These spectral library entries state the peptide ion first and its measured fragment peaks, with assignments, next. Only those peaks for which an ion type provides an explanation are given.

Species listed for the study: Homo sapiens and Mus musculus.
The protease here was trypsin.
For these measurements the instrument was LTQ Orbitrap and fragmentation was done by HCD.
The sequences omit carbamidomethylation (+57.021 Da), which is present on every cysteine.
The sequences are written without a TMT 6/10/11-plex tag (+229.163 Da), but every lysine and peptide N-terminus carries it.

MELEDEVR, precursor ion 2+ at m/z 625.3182
976.4454 : 98 [b6], 948.4516 : 50 [a6], 847.4047 : 281 [b5], 760.3779 : 45 [y6], 732.3779 : 77 [b4], 603.3365 : 76 [b3], 518.2559 : 42 [y4], 490.2533 : 128 [b2],
462.2577 : 43 [a2], 403.2290 : 125 [y3], 361.2111 : 59 [b1], 333.2155 : 43 [a1], 274.1868 : 253 [y2], 257.1602 : 76 [y2-NH3], 230.1698 : 999 [whole tag], 175.1187 : 437 [y1],
158.0922 : 116 [y1-NH3], 112.0868 : 49 [imm. R-NH3]
Assignment confidence: near certain, 99%

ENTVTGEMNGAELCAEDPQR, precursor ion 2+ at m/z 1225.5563
1777.7382 : 22 [y16], 1490.6270 : 27 [y13], 1462.6636 : 22 [b12], 1359.5902 : 19 [y12], 1262.5836 : 32 [b10], 1245.5492 : 30 [y11], 1205.5613 : 33 [b9], 1091.5199 : 33 [b8],
988.4482 : 39 [y8], 960.4806 : 106 [b7], 932.4875 : 43 [a7], 831.4382 : 46 [b6], 774.4174 : 75 [b5], 673.3704 : 115 [b4], 655.3607 : 21 [b4-H2O], 645.3755 : 61 [a4],
574.3024 : 215 [b3], 556.2918 : 48 [b3-H2O], 546.3077 : 150 [a3], 515.2558 : 23 [y4], 498.2299 : 20 [y4-NH3], 473.2551 : 117 [b2], 445.2601 : 37 [a2], 400.2296 : 999 [y3],
383.2033 : 137 [y3-NH3], 382.2191 : 46 [y3-H2O], 359.2126 : 112 [b1], 331.2174 : 115 [a1], 286.1505 : 49 [y2-NH3], 230.1698 : 257 [whole tag], 226.1182 : 91 [int. PQ], 175.1187 : 260 [y1],
158.0922 : 34 [y1-NH3]
Assignment confidence: near certain, 99%

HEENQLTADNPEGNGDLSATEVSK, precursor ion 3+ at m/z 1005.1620
1406.7263 : 75 [y12], 1381.6497 : 268 [b10], 1364.6250 : 104 [b10-NH3], 1267.6071 : 316 [b9], 1235.6654 : 113 [y10], 1152.5781 : 82 [b8], 1134.5713 : 68 [b8-H2O], 1081.5449 : 195 [b7],
1063.6176 : 217 [y8], 1063.5336 : 216 [b7-H2O], 980.4973 : 453 [b6], 952.5021 : 194 [a6], 950.5339 : 440 [y7], 932.5215 : 74 [y7-H2O], 867.4135 : 960 [b5], 863.5012 : 363 [y6],
839.4181 : 297 [a5], 795.8619 : 71 [b12-NH3++], 792.4646 : 481 [y5], 739.3554 : 649 [b4], 691.4167 : 300 [y4], 673.4055 : 71 [y4-H2O], 625.3126 : 414 [b3], 597.3181 : 100 [a3],
570.2139 : 135 [int. PEGNGD], 562.3751 : 487 [y3], 541.2756 : 71 [b7++], 532.2712 : 170 [b7-H2O++], 496.2710 : 460 [b2], 490.7526 : 107 [b6++], 468.2759 : 95 [a2], 463.3072 : 814 [y2],
434.2109 : 702 [b5++], 425.6977 : 139 [b5-NH3++], 398.1660 : 94 [int. ADNP], 376.2755 : 410 [y1], 370.1817 : 242 [b4++], 367.2287 : 386 [b1], 339.2335 : 141 [a1], 284.1235 : 149 [int. PEG],
230.1697 : 999 [whole tag], 227.1021 : 261 [int. PE], 199.1072 : 210 [int. PE-CO], 173.0916 : 76 [int. TA]
Assignment confidence: near certain, 99%

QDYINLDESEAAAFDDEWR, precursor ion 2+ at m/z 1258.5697
1541.6174 : 40 [y13 13C], 1540.6154 : 26 [y13], 1426.5911 : 103 [y12 13C], 1425.5879 : 76 [y12], 1408.5792 : 35 [y12-H2O 13C], 1407.5791 : 26 [y12-H2O], 1297.5492 : 58 [y11 13C], 1296.5460 : 57 [y11],
1220.5973 : 36 [b8], 1091.5558 : 116 [b7], 1080.4735 : 82 [y9], 1074.5321 : 23 [b7-NH3], 1009.4363 : 38 [y8], 976.5290 : 57 [b6], 948.5343 : 24 [a6], 938.3995 : 36 [y7],
867.3615 : 30 [y6], 863.4448 : 229 [b5], 835.4503 : 32 [a5], 749.4026 : 176 [b4], 721.4076 : 87 [a4], 720.2938 : 40 [y5], 703.2682 : 22 [y5-NH3], 636.3189 : 418 [b3],
608.3240 : 168 [a3], 605.2673 : 315 [y4], 588.2407 : 29 [y4-NH3], 507.1716 : 22 [int. FDDE], 490.2405 : 320 [y3], 473.2559 : 999 [b2], 472.2296 : 43 [y3-H2O], 456.2289 : 26 [b2-NH3],
378.1294 : 35 [int. FDD], 361.1980 : 445 [y2], 360.1034 : 28 [int. DDE], 358.2288 : 210 [b1], 344.1714 : 113 [y2-NH3], 330.2338 : 156 [a1], 288.1188 : 28 [int. SEA], 245.0767 : 50 [int. DE],
230.1700 : 403 [whole tag], 228.1342 : 37 [int. IN], 217.0816 : 33 [int. ES], 175.1188 : 273 [y1], 159.0915 : 118 [imm. W], 158.0923 : 88 [y1-NH3], 120.0808 : 40 [imm. F]
Assignment confidence: near certain, 99%

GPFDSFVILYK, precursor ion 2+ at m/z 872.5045
1205.6742 : 112 [b9], 1098.6729 : 98 [y7], 1092.5902 : 256 [b8], 979.5069 : 413 [b7], 951.5114 : 165 [a7], 880.4383 : 391 [b6], 864.5728 : 66 [y5], 852.4437 : 231 [a6],
765.5051 : 166 [y4], 733.3701 : 202 [b5], 652.4218 : 224 [y3], 646.3387 : 533 [b4], 539.3383 : 255 [y2], 531.3119 : 59 [b3], 503.3168 : 79 [a3], 376.2754 : 419 [y1],
360.1545 : 107 [int. PFD], 287.1909 : 139 [b1], 230.1696 : 999 [whole tag], 120.0805 : 176 [imm. F]
Assignment confidence: near certain, 99%